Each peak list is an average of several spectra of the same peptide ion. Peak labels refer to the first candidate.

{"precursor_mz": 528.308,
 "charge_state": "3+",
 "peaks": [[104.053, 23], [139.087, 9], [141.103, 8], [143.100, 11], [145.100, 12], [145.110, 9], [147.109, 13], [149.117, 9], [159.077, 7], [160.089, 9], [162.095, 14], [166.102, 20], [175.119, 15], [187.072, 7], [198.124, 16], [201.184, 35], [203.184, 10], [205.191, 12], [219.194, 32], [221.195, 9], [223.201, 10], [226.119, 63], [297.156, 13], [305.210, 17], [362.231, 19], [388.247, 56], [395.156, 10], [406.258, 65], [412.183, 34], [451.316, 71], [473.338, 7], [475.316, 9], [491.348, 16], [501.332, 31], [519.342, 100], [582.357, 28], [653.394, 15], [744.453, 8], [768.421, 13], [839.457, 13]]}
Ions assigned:
mz,ion
519.34,b2
451.32,y1
406.26,b1
226.12,internal PQ
412.18,internal PQAD
501.33,b2-18
582.36,y2
104.05,Imm-M
305.21,intact tag
198.12,internal PQ-28
491.35,a2
653.39,y3
297.16,internal PQA
768.42,y4
839.46,y5
744.45,b4
187.07,internal AD
159.08,internal AD-28
Call: (itraq8)-TIPQADAMK(itraq8)
Assignment confidence: 0.99
Modified residues: an iTRAQ 8-plex tag on the N-terminus and an iTRAQ 8-plex tag on K9
Share of listed intensity explained: 62%
From protein: Adenylate kinase (adk, P69441)
Organism: Escherichia coli
Order not fixed by the main ion series: P3-Q4

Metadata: The sample was taken from Escherichia coli. Note that fragmentation was by HCD.